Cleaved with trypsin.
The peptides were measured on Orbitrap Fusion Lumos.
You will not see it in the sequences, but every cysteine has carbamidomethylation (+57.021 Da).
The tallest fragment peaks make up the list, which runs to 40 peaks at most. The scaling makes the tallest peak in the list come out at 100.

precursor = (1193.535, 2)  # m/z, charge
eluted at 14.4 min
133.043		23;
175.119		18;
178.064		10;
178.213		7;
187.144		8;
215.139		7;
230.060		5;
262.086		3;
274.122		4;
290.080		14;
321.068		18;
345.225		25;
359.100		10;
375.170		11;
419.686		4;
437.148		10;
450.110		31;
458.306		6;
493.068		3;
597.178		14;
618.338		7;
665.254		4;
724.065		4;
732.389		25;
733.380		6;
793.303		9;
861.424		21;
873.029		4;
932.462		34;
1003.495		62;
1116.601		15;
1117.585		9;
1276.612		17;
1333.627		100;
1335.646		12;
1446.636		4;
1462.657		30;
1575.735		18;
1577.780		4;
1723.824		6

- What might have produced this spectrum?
  TLCCEFLEGCIAAENCIGIR
Chance of being right: 0.99

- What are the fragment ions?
  133.043 imm. C(cam), 175.119 y1, 187.144 a2, 215.139 b2, 262.086 int(CE-CO), 274.122 int(LC), 290.080 int(CE), 321.068 int(CC), 345.225 y3, 375.170 b3, 437.148 int(CEF), 450.110 int(CCE), 458.306 y4, 597.178 int(CCEF), 618.338 y5, 732.389 y6, 793.303 b6-H2O, 861.424 y7, 932.462 y8, 1003.495 y9, 1276.612 y11, 1333.627 y12

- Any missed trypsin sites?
  None present.

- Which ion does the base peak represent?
  The ion at m/z 1333.627 is y12, corresponding to the last 12 residues (GCIAAENCIGIR), charge 1+.

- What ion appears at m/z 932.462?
  m/z 932.462 is y8: the last 8 residues (AENCIGIR), charge 1+.

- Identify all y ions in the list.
  y1, y3, y4, y5, y6, y7, y8, y9, y11 and y12.